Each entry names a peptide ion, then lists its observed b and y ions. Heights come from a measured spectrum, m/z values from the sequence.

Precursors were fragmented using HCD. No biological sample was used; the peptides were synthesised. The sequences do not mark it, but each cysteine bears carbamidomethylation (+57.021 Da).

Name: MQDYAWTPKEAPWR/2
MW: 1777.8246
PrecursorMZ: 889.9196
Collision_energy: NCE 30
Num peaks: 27
175.119 6 y1
260.106 19 b2
361.198 1 y2
375.133 36 b3
442.243 4 y7^2
458.251 14 y3
492.767 2 y8^2
529.288 23 y4
538.197 8 b4
585.806 4 y9^2
609.234 14 b5
621.325 6 y10^2
658.331 8 y5
702.857 19 y11^2
760.370 11 y12^2
786.426 4 y6
795.313 6 b6
824.399 6 y13^2
883.478 100 y7
896.361 9 b7
984.526 49 y8
1170.605 48 y9
1241.643 25 y10
1250.551 3 b10
1321.588 2 b11
1404.706 6 y11
1519.733 13 y12

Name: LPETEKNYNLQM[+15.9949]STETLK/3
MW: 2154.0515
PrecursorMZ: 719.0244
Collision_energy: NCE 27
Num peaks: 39
147.113 29 y1
211.144 38 b2
260.197 15 y2
340.187 21 b3
361.245 22 y3
413.205 6 y7^2
441.234 8 b4
477.234 21 y8^2
488.243 6 b8^2
490.287 10 y4
533.776 25 y9^2
545.264 27 b9^2
570.277 10 b5
590.798 4 y10^2
591.335 16 y5
601.806 16 b10^2
665.836 11 b11^2
672.329 4 y11^2
678.367 64 y6
698.372 19 b6
739.353 3 b12^2
793.398 10 y13^2
812.415 6 b7
825.402 100 y7
857.919 13 y14^2
897.914 2 b15^2
908.443 70 y15^2
948.438 4 b16^2
953.461 74 y8
972.965 78 y16^2
975.478 10 b8
1021.491 59 y17^2
1066.545 25 y9
1089.521 28 b9
1180.588 12 y10
1202.605 11 b10
1330.664 3 b11
1343.651 4 y11
1457.694 5 y12

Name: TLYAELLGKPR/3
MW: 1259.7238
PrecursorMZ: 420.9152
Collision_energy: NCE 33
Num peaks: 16
175.119 19 y1
215.139 32 b2
272.172 21 y2
285.690 10 y5^2
342.232 15 y6^2
400.267 6 y3
406.753 13 y7^2
442.272 28 y8^2
449.239 5 b4
457.288 100 y4
523.803 30 y9^2
570.372 83 y5
580.345 5 y10^2
683.456 44 y6
812.499 41 y7
883.536 30 y8

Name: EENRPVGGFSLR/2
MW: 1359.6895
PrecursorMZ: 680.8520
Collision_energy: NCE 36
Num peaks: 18
175.119 52 y1
259.092 7 b2
288.203 5 y2
375.235 3 y3
416.737 8 y8^2
494.788 6 y9^2
529.237 22 b4
551.809 73 y10^2
579.325 7 y5
616.331 21 y11^2
636.346 27 y6
725.358 4 b6
735.415 6 y7
832.468 100 y8
839.401 11 b8
986.469 12 b9
1073.501 19 b10
1186.585 7 b11